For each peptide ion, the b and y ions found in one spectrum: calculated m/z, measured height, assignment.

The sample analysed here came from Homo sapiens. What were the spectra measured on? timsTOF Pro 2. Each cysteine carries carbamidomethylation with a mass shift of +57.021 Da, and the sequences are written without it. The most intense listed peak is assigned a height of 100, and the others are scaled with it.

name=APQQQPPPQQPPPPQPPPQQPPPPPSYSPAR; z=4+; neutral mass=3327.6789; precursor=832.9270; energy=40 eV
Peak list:
(430.241, 20.0) (y(4))
(486.251, 67.9) (y(9)++)
(553.273, 100.0) (b(5))
(583.304, 45.4) (y(11)++)
(593.304, 43.9) (y(5))
(650.326, 35.4) (b(6))
(711.362, 46.4) (y(13)++)
(747.378, 31.4) (b(7))
(759.889, 63.6) (y(14)++)
(856.941, 53.2) (y(16)++)
(874.442, 46.8) (y(8))
(971.495, 37.1) (y(9))
(972.490, 57.1) (b(9))
(1066.550, 42.1) (y(20)++)
(1068.547, 40.7) (y(10))
(1100.548, 4.3) (b(10))
(1165.600, 38.2) (y(11))

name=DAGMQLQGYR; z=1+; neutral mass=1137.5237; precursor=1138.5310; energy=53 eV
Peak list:
(636.346, 79.2) (y(5))
(744.334, 71.2) (b(7))
(764.405, 100.0) (y(6))
(801.356, 75.5) (b(8))
(952.467, 54.7) (y(8))
(1023.504, 98.6) (y(9))

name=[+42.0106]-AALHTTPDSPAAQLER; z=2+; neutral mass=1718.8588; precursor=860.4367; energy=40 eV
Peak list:
(298.176, 49.7) (b(3))
(435.235, 90.1) (b(4))
(536.283, 92.2) (b(5))
(545.304, 45.1) (y(4))
(637.330, 72.0) (b(6))
(784.431, 65.3) (y(7))
(936.442, 84.5) (b(9))
(1083.543, 100.0) (y(10))
(1184.591, 21.8) (y(11))

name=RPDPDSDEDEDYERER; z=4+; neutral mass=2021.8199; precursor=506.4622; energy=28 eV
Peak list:
(254.161, 55.3) (b(2))
(369.188, 56.6) (b(3))
(376.688, 22.9) (y(5)++)
(434.201, 33.3) (y(6)++)
(466.241, 42.6) (b(4))
(498.723, 69.3) (y(7)++)
(556.236, 100.0) (y(8)++)
(581.268, 47.8) (b(5))
(620.757, 81.1) (y(9)++)
(668.300, 21.3) (b(6))
(678.271, 38.5) (y(10)++)
(721.787, 73.8) (y(11)++)
(779.300, 47.0) (y(12)++)
(783.327, 24.7) (b(7))
(1271.466, 8.1) (b(11))

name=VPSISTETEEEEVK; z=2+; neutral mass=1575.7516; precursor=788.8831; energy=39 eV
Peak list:
(246.181, 27.0) (y(2))
(284.160, 50.6) (b(3))
(375.224, 25.5) (y(3))
(397.245, 37.6) (b(4))
(484.277, 100.0) (b(5))
(504.266, 54.5) (y(4))
(633.309, 35.2) (y(5))
(714.367, 18.5) (b(7))
(762.352, 13.3) (y(6))
(863.399, 32.4) (y(7))
(1093.490, 21.8) (y(9))
(1180.522, 7.6) (y(10))
(1293.606, 34.5) (y(11))
(1331.585, 40.0) (b(12))
(1380.638, 55.5) (y(12))

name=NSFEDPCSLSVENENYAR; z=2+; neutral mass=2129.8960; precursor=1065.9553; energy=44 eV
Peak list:
(349.151, 58.8) (b(3))
(478.193, 64.2) (b(4))
(593.220, 100.0) (b(5))
(690.273, 16.1) (b(6))
(766.348, 8.8) (y(6))
(895.390, 50.0) (y(7))
(994.459, 61.1) (y(8))
(1050.420, 33.5) (b(9))
(1081.491, 36.9) (y(9))
(1137.452, 37.7) (b(10))
(1281.607, 30.8) (y(11))
(1538.690, 50.0) (y(13))

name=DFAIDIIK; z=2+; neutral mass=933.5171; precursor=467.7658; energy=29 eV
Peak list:
(260.197, 77.8) (y(2))
(263.103, 100.0) (b(2))
(334.140, 62.0) (b(3))
(373.281, 62.0) (y(3))
(601.392, 93.6) (y(5))
(672.429, 82.5) (y(6))
(788.419, 56.7) (b(7))
(819.497, 46.2) (y(7))

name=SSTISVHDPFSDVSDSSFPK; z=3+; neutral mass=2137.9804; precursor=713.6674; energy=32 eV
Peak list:
(244.166, 58.7) (y(2))
(276.119, 44.6) (b(3))
(389.203, 76.1) (b(4))
(391.234, 82.2) (y(3))
(478.266, 81.2) (y(4))
(491.230, 83.0) (y(9)++)
(534.746, 6.2) (y(10)++)
(536.259, 56.2) (b(10)++)
(565.298, 89.5) (y(5))
(579.775, 59.1) (b(11)++)
(637.288, 67.0) (b(12)++)
(680.325, 47.1) (y(6))
(686.823, 59.8) (b(13)++)
(712.362, 38.0) (b(7))
(730.339, 77.2) (b(14)++)
(767.357, 100.0) (y(7))
(782.849, 55.1) (y(14)++)
(827.389, 29.7) (b(8))
(866.425, 32.6) (y(8))
(875.900, 43.5) (y(16)++)
(924.442, 30.1) (b(9))
(932.442, 32.6) (y(17)++)
(981.452, 26.1) (y(9))
(982.965, 41.7) (y(18)++)
(1068.484, 37.7) (y(10))
(1071.510, 42.7) (b(10))
(1215.553, 16.3) (y(11))
(1273.570, 37.7) (b(12))
(1427.633, 35.2) (y(13))

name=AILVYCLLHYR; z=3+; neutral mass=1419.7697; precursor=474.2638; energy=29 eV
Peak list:
(298.213, 63.6) (b(3))
(338.182, 57.1) (y(2))
(351.208, 74.7) (y(5)++)
(475.241, 51.7) (y(3))
(512.755, 100.0) (y(7)++)
(562.289, 65.5) (y(8)++)
(588.325, 41.0) (y(4))
(618.832, 71.6) (y(9)++)
(701.409, 28.0) (y(5))
(833.459, 43.3) (b(7))
(861.440, 24.9) (y(6))
(1024.503, 24.9) (y(7))

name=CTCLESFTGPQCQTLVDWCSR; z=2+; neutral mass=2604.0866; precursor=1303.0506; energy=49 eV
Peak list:
(723.288, 65.2) (y(5))
(822.356, 93.2) (y(6))
(898.343, 29.7) (b(7))
(1036.488, 94.1) (y(8))
(1549.689, 100.0) (y(12))
(1606.710, 22.9) (y(13))

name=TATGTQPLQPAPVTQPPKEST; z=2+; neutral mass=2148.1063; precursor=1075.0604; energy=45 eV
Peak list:
(560.267, 46.7) (b(6))
(658.341, 100.0) (y(6))
(770.404, 37.5) (b(8))
(786.399, 27.1) (y(7))
(887.447, 55.0) (y(8))
(898.463, 48.5) (b(9))
(1066.553, 40.6) (b(11))
(1083.568, 68.1) (y(10))
(1154.605, 14.0) (y(11))
(1251.658, 44.1) (y(12))

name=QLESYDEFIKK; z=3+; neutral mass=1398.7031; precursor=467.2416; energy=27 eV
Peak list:
(275.208, 34.0) (y(2))
(388.292, 71.1) (y(3))
(458.225, 28.3) (b(4))
(515.266, 65.0) (y(8)++)
(535.360, 60.5) (y(4))
(579.787, 100.0) (y(9)++)
(621.288, 43.2) (b(5))
(664.403, 41.9) (y(5))
(779.430, 44.4) (y(6))
(942.493, 24.9) (y(7))
(1029.525, 39.2) (y(8))